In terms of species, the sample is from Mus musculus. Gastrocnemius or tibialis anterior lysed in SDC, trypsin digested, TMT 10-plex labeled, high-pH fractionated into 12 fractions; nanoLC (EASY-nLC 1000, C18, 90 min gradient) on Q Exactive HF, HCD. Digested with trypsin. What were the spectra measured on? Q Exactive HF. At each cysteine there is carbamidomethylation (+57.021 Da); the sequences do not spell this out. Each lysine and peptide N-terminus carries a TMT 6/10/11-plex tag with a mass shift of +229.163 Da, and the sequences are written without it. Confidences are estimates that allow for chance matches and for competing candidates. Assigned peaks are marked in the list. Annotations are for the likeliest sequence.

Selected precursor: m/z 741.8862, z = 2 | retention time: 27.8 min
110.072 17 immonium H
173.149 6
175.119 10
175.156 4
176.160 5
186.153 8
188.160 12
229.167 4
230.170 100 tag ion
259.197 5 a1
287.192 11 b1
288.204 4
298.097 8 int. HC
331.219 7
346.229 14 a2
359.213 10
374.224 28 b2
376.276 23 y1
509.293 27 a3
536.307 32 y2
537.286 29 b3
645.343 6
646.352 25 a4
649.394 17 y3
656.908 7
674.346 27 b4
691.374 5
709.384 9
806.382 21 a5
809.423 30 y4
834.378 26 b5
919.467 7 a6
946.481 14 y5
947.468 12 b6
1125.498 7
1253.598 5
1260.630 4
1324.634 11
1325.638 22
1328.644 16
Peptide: GSYHCICK
Conf.: firm
Modified residues: only the fixed ones
Precursor error: +3.6 ppm
Intensity explained: 74%
Species: Mus musculus
Observed mass: 1481.758 Da